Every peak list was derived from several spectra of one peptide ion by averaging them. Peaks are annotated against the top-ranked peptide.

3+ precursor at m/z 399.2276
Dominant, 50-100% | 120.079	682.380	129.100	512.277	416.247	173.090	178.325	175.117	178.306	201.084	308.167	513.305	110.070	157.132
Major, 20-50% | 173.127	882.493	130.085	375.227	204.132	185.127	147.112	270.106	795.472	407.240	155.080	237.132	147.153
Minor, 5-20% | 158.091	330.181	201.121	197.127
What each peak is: 110.07 is H immonium, 129.10 is y1-H2O, 130.09 is y1-NH3, 147.11 is y1, 157.13 is a2, 185.13 is b2, 308.17 is int(GIH), 375.23 is y3, 407.24 is int(GIHV), 512.28 is y4, 682.38 is y6, 795.47 is y7, 882.49 is y8
Proposed peptides:
- IAESIGIHVEK [confident, 99%]
Mods: none
Elemental formula: C53H90N14O17
Monoisotopic mass: 1194.6608 Da
Bond coverage: 7 of 10
Source protein: Lysine--tRNA ligase (lysS, P0A8N3)
Order not shown by the fragments: I1-A2, G6-I7, V9-E10

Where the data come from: Sample species: Escherichia coli. Fragmentation method: HCD.